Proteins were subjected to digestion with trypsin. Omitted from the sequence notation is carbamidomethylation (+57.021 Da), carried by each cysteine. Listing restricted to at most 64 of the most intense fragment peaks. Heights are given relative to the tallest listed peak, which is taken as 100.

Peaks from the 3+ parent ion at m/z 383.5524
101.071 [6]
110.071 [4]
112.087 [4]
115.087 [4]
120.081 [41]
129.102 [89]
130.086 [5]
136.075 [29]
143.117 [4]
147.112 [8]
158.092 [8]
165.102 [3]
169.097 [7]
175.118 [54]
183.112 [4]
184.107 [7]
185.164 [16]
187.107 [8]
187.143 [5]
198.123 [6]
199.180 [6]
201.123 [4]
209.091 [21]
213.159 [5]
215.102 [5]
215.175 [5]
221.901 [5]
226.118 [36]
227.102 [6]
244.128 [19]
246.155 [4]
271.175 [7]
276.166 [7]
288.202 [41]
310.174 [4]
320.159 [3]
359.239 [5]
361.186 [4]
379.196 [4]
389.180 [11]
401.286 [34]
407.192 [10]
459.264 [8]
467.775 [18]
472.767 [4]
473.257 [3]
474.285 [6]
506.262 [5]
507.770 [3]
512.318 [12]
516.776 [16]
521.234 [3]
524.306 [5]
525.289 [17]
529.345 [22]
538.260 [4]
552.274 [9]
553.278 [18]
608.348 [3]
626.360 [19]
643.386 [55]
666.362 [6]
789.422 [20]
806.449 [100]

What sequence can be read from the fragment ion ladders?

Precursor record: m/z 383.5524 | charge 3+ | neutral mass 1147.635 Da.

y-ion ladder, read starting at the C-terminus, from H2O plus a proton (19.018):
y1 175.118: +156.100 = R
y2 288.202: +113.084 = L/I
y3 401.286: +113.084 = L/I
y4 529.345: +128.059 = Q
y5 643.386: +114.041 = N
y6 806.449: +163.063 = Y
Remainder from the last y ion to MH+: 342.19 = a gap that could be R + W

The b ladder begins at 1.007 (a proton) and is read from the N-terminus:
b2 215.102: +214.095 = a gap that could be D + V
b4 506.262: +291.160 = a gap that could be K + Y

Joining the ladders at b 215.102 and y 806.449: 128.10 = K

Partial sequence: {214.095}KYNQLLR. L = Leu or Ile.

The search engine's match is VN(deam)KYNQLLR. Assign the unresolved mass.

VN(deam) weighs 214.095, for the gap of 214.095.
Calculated mass 1147.635 Da; observed 1147.635 Da.

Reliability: near certain
Assignments: 101.071 is immonium Q, 112.087 is immonium R-NH3, 136.075 is immonium Y, 158.092 is y1-NH3, 175.118 is y1, 187.107 is a2, 215.102 is b2, 244.128 is internal-N(deam)K, 271.175 is y2-NH3, 288.202 is y2, 401.286 is y3, 407.192 is internal-N(deam)KY, 459.264 is y7-NH3++, 467.775 is y7++, 506.262 is b4, 512.318 is y4-NH3, 516.776 is y8-NH3++, 521.234 is internal-N(deam)KYN, 525.289 is y8++, 529.345 is y4, 626.360 is y5-NH3, 643.386 is y5, 789.422 is y6-NH3, 806.449 is y6